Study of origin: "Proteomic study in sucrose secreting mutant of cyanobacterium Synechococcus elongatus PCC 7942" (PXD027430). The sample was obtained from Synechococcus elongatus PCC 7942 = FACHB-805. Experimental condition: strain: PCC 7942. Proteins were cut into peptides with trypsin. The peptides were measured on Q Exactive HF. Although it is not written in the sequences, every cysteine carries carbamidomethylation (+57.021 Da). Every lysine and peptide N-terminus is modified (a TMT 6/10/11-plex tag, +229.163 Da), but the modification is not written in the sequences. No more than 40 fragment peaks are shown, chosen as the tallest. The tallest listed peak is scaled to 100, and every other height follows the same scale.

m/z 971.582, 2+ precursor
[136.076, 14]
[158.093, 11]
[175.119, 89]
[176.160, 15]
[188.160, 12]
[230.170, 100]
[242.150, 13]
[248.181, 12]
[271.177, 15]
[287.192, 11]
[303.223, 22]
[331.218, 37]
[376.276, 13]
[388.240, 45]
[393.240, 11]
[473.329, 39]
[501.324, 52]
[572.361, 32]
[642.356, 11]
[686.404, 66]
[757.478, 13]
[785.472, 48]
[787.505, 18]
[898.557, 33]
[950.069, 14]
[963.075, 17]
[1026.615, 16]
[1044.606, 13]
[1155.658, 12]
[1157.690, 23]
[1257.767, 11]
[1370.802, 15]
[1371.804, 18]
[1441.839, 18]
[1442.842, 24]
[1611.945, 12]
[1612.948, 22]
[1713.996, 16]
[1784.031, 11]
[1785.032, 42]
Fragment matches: 175.119 y1+ +R, 787.505 y7+, 1044.606 y9+ +QE, 1157.690 y10+ +L, 1370.802 y12+ +NV, 1441.839 y13+ +A, 1611.945 y15+ +GL, 331.218 b1+ +T, 388.240 b2+ +G, 501.324 b3+ +L, 572.361 b4+ +A, 686.404 b5+ +N, 785.472 b6+ +V, 898.557 b7+ +L, 1026.615 b8+ +Q, 1155.658 b9+ +E, 158.093 y1-NH3+, 271.177 y2-NH3+, 303.223 a1+, 473.329 a3+, 757.478 a6+, 963.075 p-NH3++, 242.150 internal LQ, 230.170 cleaved tag, 1371.804 y12+ isotope, 1442.842 y13+ isotope, 1612.948 y15+ isotope
Call: TGLANVLQETTLALLR
Match confidence: 0.99
Modifications: only the fixed ones | Calculated mass: 1941.1462 Da | Cleavages seen: 10 of 15 | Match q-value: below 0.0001 | Protein match: DUF1517 domain-containing protein (Synpcc7942_1059, Q31PD0) | Location: 158-173 | Residues the ladder does not order: T10-L15